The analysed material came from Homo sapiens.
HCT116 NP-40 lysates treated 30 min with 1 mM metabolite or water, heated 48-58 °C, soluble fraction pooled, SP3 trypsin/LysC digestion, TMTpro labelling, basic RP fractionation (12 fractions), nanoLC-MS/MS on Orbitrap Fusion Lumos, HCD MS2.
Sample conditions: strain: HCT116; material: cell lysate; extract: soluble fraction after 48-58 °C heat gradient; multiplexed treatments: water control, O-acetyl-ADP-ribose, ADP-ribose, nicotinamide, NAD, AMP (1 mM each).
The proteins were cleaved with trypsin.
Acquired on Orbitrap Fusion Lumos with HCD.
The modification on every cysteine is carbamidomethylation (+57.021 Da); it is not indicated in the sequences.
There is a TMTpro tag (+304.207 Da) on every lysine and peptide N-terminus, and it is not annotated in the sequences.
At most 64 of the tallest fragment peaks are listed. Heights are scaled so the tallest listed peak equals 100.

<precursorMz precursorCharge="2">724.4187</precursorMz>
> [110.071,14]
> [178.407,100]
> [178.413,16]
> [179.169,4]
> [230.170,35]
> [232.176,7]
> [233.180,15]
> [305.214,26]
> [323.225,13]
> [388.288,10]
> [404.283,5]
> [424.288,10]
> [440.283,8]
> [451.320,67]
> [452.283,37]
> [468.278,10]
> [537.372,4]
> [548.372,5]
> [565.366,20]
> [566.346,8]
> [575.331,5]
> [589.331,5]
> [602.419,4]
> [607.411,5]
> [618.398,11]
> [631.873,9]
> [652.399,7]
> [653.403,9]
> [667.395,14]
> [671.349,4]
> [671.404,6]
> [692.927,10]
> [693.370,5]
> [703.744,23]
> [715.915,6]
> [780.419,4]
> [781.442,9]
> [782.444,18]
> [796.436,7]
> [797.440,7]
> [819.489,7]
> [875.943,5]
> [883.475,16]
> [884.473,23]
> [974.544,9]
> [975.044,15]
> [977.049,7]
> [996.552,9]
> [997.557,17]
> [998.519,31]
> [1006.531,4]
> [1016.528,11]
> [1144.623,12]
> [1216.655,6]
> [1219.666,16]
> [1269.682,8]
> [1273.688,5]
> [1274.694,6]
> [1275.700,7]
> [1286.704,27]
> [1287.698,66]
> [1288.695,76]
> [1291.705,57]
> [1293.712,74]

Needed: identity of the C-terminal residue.
K (lysine).

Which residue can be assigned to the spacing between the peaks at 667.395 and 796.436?
With a residue mass of 129.043, glutamate (E) matches the gap of 129.041.

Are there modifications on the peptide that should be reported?
None to report.

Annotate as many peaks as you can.
y1 +K = 451.32, y2 +D = 566.35, y3 +T = 667.40, y4 +E = 796.44, y5 +S = 883.48, y6 +L = 996.55, b1 +F = 452.28, b2 +L = 565.37, b3 +S = 652.40, b4 +E = 781.44, a1 = 424.29, a2 = 537.37, tag ion = 305.21

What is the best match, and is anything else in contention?
FLSETDK - confident

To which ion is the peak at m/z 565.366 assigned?
That's b2 at m/z 565.366, in other words the first 2 residues (FL), charge 1+.

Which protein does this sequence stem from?
Cysteine--tRNA ligase, cytoplasmic (CARS1, P49589), residues 691 to 697.